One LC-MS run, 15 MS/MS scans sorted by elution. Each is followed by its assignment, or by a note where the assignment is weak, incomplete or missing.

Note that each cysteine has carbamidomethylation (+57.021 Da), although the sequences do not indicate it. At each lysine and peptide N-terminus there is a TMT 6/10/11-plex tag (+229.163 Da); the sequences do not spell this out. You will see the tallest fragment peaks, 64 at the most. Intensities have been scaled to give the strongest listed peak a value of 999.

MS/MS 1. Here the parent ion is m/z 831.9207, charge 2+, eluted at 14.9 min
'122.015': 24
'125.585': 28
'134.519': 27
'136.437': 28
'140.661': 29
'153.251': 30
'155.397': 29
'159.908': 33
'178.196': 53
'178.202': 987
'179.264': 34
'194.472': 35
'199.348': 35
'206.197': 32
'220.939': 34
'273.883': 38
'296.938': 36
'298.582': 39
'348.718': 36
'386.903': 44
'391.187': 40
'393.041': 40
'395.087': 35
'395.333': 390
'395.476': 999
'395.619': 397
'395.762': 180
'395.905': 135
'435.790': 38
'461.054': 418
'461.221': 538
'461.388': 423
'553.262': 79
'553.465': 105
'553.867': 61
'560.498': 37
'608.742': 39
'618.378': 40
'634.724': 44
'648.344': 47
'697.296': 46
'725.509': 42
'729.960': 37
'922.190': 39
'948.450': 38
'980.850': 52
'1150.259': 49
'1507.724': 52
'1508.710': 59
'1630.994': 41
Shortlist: unassigned
Observed mass: 1661.827 Da

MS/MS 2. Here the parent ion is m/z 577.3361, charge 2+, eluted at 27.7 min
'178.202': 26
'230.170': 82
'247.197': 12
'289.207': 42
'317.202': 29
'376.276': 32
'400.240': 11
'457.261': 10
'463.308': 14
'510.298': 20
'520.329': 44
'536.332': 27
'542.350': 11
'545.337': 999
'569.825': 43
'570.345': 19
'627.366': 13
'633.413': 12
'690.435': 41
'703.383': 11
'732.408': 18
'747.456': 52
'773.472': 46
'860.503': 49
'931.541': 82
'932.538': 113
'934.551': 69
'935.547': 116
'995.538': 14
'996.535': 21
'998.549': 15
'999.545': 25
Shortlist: {"SPGYGSK": "70%"}
Observed mass: 1152.658 Da
Peak labels:
* 376.276 = y1
* 463.308 = y2
* 520.329 = y3
* 317.202 = b1
* 289.207 = a1
* 230.170 = cleaved tag

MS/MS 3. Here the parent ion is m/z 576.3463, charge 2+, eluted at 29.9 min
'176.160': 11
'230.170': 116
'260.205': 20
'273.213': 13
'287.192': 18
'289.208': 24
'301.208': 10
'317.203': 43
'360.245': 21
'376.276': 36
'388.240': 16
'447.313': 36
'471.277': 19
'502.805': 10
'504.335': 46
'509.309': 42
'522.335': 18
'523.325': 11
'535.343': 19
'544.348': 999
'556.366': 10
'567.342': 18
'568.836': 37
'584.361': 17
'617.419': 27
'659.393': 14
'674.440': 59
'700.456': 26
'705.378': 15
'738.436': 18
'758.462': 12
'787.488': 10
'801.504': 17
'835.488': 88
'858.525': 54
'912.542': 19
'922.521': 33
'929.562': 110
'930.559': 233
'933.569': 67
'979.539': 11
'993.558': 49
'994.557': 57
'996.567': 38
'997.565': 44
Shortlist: {"SPYGAAK": "60%"}
Observed mass: 1150.678 Da
Peak labels:
* 376.276 = y1
* 447.313 = y2
* 738.436 = y5
* 835.488 = y6
* 317.203 = b1
* 705.378 = b5
* 289.208 = a1
* 567.342 = parent-H2O²⁺
* 230.170 = cleaved tag

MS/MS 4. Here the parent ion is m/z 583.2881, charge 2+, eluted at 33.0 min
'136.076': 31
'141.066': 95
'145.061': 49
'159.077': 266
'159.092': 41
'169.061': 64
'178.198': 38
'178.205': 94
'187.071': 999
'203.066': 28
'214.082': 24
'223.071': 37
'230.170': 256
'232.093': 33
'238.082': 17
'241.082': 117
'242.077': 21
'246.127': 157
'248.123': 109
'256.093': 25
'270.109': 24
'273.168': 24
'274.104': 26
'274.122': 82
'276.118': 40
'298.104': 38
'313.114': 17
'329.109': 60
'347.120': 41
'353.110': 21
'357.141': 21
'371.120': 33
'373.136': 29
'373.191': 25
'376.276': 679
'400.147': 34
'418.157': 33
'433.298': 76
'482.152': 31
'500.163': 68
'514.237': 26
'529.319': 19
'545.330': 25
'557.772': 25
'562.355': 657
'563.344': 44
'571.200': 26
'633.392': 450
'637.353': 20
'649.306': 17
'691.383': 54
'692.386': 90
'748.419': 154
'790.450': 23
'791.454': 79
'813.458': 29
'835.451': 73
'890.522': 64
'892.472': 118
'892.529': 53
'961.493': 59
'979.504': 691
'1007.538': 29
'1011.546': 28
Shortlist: unknown
Observed mass: 1164.562 Da

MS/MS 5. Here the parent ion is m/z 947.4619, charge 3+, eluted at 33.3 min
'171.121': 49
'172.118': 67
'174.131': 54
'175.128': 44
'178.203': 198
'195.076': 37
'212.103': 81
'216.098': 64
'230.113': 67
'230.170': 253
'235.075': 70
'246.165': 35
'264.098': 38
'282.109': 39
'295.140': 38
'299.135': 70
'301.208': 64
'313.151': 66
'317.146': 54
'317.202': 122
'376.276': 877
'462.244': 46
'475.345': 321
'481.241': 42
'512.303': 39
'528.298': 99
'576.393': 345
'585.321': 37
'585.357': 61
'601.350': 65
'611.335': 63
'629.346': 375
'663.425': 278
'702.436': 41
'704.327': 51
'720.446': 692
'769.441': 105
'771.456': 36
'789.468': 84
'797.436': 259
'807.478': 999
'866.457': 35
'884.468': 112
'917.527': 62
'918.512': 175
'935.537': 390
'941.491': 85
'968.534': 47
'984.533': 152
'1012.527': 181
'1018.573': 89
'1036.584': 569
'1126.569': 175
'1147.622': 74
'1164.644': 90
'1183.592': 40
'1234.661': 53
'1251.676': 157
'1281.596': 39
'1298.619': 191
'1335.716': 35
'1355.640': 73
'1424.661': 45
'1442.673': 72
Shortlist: no confident match
Observed mass: 2839.364 Da

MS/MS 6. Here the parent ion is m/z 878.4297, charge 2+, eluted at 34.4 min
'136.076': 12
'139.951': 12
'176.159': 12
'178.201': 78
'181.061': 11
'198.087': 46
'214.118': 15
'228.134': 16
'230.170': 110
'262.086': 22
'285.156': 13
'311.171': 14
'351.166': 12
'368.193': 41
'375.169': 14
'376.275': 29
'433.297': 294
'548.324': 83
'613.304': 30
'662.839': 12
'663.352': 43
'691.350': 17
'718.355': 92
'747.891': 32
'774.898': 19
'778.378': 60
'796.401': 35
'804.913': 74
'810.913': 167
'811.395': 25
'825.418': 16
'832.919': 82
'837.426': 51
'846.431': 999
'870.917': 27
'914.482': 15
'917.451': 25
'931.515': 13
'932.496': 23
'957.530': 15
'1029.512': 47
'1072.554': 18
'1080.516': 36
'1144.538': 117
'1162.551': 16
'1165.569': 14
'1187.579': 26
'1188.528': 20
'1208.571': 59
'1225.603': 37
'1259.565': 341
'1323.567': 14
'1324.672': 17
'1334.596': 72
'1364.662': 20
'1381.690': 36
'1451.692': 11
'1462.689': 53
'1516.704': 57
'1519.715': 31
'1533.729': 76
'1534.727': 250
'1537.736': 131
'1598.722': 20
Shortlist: none found
Observed mass: 1754.845 Da

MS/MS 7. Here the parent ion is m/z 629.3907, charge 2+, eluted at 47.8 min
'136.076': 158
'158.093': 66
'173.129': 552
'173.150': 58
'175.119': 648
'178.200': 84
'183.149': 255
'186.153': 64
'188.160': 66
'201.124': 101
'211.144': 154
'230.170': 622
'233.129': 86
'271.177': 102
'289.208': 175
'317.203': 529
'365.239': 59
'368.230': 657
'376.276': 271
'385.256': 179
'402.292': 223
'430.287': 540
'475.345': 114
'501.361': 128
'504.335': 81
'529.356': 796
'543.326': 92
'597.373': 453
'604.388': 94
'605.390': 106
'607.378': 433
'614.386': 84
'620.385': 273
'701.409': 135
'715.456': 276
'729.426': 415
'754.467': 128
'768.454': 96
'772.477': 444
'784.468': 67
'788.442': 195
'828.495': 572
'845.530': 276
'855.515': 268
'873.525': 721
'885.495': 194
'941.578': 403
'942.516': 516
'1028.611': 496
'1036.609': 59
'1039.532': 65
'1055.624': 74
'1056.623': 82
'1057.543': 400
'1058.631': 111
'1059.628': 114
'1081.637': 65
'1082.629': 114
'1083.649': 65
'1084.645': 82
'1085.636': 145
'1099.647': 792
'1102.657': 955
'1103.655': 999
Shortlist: {"SLLEGLLQR": "55%"}
Observed mass: 1256.767 Da
Peak labels:
* 175.119 = y1
* 828.495 = y7
* 941.578 = y8
* 317.203 = b1
* 430.287 = b2
* 158.093 = y1-NH3
* 289.208 = a1
* 402.292 = a2
* 620.385 = parent-H2O²⁺
* 230.170 = cleaved tag

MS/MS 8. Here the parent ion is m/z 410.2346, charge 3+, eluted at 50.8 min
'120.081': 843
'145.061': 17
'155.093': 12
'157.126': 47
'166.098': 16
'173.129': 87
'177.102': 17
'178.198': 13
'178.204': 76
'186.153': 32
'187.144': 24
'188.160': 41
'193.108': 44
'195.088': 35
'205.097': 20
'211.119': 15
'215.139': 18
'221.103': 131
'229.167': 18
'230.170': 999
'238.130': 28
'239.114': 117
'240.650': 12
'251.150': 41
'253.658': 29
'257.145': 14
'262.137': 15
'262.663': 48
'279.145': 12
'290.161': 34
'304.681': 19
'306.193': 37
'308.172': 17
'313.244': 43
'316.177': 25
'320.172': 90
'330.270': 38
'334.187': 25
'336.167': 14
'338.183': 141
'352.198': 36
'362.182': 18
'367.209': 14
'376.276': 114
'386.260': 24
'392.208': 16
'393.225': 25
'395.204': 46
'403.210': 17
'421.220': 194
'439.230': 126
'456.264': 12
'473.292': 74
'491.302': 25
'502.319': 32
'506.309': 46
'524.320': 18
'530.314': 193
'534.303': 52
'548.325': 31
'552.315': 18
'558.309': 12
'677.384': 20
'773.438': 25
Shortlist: no confident match
Observed mass: 1227.682 Da

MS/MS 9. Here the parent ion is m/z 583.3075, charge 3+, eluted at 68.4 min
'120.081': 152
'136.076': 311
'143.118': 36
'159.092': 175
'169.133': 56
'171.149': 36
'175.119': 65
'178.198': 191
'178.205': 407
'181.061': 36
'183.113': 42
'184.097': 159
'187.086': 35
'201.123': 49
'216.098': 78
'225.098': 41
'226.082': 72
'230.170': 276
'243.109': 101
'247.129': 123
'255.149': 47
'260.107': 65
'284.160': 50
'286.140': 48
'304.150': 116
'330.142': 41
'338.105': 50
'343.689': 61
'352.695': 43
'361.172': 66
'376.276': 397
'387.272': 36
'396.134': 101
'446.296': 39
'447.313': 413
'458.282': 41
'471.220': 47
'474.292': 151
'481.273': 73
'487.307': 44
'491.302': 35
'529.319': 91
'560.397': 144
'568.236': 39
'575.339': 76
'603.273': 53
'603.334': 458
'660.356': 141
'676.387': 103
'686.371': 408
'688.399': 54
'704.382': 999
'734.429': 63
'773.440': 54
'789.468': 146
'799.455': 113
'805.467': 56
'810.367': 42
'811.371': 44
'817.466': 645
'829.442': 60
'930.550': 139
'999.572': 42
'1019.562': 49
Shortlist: not identified
Observed mass: 1746.901 Da

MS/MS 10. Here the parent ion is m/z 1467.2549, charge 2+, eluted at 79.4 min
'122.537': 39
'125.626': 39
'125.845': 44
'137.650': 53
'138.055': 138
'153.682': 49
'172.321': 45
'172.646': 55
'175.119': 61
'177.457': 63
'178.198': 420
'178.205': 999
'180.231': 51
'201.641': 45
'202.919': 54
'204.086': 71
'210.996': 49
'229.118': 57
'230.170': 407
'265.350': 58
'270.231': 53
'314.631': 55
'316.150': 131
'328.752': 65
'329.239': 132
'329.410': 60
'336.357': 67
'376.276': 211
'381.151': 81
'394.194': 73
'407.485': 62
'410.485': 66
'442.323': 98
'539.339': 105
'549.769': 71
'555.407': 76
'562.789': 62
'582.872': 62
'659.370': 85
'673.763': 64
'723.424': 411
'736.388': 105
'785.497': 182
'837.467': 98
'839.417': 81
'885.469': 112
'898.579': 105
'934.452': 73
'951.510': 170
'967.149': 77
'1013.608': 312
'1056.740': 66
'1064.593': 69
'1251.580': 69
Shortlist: no confident match
Observed mass: 2932.495 Da

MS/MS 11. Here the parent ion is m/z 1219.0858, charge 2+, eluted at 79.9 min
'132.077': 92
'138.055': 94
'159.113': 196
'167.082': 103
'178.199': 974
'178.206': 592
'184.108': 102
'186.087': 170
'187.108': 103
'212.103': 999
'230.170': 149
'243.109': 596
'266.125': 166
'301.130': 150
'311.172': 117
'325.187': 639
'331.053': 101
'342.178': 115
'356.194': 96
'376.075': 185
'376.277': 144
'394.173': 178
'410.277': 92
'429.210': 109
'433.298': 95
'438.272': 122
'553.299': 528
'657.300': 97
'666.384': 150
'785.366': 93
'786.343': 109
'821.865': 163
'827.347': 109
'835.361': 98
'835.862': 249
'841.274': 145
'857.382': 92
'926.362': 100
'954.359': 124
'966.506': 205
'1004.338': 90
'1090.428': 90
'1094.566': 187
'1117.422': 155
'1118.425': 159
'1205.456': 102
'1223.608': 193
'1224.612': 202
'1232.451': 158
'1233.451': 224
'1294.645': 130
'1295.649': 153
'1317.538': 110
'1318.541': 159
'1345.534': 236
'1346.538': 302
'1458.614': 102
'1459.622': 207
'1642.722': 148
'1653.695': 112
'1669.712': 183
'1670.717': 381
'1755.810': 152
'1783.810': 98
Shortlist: unidentified
Observed mass: 2436.157 Da

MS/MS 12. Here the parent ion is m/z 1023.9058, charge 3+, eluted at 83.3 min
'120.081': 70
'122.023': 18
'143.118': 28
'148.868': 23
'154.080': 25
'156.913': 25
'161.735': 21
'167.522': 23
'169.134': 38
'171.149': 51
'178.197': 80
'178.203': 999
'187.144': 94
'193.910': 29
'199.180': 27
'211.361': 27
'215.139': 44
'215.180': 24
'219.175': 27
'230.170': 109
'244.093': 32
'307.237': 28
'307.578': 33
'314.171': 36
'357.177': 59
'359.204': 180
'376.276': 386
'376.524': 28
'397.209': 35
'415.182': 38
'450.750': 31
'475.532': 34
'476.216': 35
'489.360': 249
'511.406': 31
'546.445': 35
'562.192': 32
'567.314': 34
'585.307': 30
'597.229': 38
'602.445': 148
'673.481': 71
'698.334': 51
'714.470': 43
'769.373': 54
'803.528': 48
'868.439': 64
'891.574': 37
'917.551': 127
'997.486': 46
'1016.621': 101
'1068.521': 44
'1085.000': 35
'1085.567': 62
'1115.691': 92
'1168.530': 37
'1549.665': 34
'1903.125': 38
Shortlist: no peptide assigned
Observed mass: 3068.696 Da

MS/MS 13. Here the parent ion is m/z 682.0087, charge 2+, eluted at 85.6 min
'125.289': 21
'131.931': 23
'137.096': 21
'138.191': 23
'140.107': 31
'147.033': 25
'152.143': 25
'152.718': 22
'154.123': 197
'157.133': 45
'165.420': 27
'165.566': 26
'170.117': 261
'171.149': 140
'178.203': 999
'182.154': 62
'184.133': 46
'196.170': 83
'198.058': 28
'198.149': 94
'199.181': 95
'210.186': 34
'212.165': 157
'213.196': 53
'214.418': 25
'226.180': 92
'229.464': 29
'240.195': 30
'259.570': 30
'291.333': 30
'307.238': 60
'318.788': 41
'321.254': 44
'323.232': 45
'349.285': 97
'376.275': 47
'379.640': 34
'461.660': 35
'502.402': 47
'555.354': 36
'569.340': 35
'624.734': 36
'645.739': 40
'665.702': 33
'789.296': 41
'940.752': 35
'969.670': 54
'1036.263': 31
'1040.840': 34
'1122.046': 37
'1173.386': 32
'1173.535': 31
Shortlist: no peptide assigned
Observed mass: 1362.003 Da

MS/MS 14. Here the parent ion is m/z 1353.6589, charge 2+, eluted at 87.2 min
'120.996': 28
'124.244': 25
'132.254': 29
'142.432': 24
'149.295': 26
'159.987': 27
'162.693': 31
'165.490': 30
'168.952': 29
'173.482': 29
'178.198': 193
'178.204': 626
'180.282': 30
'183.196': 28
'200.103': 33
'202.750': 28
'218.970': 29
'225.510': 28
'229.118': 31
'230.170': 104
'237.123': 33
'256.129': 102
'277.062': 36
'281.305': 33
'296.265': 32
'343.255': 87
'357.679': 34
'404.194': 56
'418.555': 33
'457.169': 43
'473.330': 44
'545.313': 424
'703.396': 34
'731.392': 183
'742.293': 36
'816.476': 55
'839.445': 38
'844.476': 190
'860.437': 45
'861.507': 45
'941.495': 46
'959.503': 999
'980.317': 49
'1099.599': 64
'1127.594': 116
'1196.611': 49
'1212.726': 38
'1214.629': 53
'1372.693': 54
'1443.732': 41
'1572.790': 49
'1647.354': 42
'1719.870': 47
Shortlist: none found
Observed mass: 2705.303 Da

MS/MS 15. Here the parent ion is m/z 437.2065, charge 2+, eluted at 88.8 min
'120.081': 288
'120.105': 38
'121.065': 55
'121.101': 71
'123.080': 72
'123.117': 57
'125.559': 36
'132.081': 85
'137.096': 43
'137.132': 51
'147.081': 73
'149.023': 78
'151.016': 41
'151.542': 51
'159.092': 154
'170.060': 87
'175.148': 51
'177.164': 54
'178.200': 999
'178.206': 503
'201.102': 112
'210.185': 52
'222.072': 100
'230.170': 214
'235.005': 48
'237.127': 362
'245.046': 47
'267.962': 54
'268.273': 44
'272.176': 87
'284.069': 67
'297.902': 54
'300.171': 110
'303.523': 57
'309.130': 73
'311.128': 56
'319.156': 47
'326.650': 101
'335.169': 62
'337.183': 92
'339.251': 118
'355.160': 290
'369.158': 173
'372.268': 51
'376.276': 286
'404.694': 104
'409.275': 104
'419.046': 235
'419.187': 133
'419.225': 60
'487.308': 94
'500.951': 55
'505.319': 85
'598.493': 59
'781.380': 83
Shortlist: no confident match
Observed mass: 872.398 Da

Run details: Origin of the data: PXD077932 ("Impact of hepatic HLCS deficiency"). Species: Mus musculus. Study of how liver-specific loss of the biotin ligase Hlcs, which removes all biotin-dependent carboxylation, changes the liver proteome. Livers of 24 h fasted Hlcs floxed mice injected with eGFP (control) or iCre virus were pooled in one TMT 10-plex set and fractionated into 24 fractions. Recorded for this sample: run type: fraction series; material: liver; genotype: Hlcs floxed; time: 24 h fasted; tmt mix: eGFP-injected control and iCre-injected Hlcs liver knockout; fraction: 5. The proteins underwent trypsin digestion. The instrument was Orbitrap Fusion Lumos, and the fragmentation method was HCD.